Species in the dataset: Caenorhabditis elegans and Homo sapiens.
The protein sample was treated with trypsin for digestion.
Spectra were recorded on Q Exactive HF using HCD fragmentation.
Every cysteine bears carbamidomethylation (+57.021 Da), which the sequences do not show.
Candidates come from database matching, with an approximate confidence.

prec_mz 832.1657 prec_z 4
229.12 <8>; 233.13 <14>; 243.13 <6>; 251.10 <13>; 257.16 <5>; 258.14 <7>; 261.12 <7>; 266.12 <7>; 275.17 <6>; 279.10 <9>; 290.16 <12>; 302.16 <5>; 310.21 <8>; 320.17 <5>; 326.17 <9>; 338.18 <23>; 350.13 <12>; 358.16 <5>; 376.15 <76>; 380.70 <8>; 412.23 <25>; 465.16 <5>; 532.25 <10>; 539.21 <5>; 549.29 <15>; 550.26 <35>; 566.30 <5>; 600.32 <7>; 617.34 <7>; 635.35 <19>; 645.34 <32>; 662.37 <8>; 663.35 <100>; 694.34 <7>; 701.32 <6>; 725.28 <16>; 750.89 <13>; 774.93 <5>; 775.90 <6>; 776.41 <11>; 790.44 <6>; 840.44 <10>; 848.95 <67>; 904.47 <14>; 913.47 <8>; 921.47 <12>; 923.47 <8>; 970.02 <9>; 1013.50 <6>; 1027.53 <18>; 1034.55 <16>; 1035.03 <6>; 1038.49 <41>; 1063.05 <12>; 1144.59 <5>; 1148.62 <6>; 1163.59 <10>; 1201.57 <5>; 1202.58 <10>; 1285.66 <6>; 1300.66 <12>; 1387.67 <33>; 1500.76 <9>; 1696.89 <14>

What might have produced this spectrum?
HSLPDLPYDYADLEPVISHEIMQLHHQK (0.99)

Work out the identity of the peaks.
internal DL 229.12
internal PY-CO 233.13
internal LE 243.13
internal YD-CO 251.10
y2-H2O+ 257.16
y2-NH3+ 258.14
internal PY 261.12
internal HQ 266.12
y2+ 275.17
internal YD 279.10
internal PVI 310.21
b3-H2O+ 320.17
internal LPD 326.17
b3+ 338.18
internal DYA 350.13
internal DLE 358.16
internal PYD 376.15
b7++ 380.70
y3+ 412.23
internal DYAD 465.16
b5-H2O+ 532.25
internal PYDY 539.21
y4+ 549.29
b5+ 550.26
y14+++ 566.30
a6+ 635.35
b6-H2O+ 645.34
y5+ 662.37
b6+ 663.35
y11++ 694.34
internal PDLPYD 701.32
internal PYDYAD 725.28
y12++ 750.89
y6+ 790.44
y14-NH3++ 840.44
y14++ 848.95
y15-H2O++ 904.47
y15++ 913.47
y7+ 921.47
b8+ 923.47
y16++ 970.02
b18++ 1013.50
y17++ 1027.53
y8+ 1034.55
b9+ 1038.49
y18++ 1063.05
y19++ 1144.59
y9+ 1163.59
y10+ 1300.66
y12+ 1500.76
y14+ 1696.89

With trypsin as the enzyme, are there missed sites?
None were missed.

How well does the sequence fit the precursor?
The m/z should be 832.1632 in theory, so the error is +3.0 ppm.

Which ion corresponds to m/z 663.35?
Assignment for m/z 663.35: b6+, i.e. the first 6 residues (HSLPDL), charge 1+.

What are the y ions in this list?
y2, y3, y4, y5, y6, y7, y8, y9, y10, y11, y12, y14, y15, y16, y17, y18 and y19.